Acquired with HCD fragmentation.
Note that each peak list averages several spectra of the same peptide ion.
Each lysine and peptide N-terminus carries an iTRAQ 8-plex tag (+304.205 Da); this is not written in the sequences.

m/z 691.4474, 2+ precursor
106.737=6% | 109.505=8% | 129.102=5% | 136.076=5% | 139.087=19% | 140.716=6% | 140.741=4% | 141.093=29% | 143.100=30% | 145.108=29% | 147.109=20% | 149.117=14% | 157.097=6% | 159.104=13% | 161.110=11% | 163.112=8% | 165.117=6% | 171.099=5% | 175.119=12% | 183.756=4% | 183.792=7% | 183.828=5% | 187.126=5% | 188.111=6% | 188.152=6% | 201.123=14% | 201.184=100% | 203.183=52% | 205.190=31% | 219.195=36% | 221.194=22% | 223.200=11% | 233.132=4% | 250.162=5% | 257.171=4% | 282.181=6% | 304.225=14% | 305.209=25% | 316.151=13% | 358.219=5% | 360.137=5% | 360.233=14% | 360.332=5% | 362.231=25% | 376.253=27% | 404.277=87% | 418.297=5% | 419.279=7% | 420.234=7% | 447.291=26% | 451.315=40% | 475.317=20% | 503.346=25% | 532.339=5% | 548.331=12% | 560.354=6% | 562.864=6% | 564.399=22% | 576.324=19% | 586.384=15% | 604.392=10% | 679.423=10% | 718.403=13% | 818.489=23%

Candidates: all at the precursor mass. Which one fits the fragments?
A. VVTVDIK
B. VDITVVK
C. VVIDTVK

It's A: VVTVDIK.

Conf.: firm
Peak assignments: 451.315 (y1); 564.399 (y2); 679.423 (y3); 404.277 (b1); 503.346 (b2); 604.392 (b3); 818.489 (b5); 586.384 (b3-H2O); 316.151 (TVD internal); 305.209 (cleaved tag)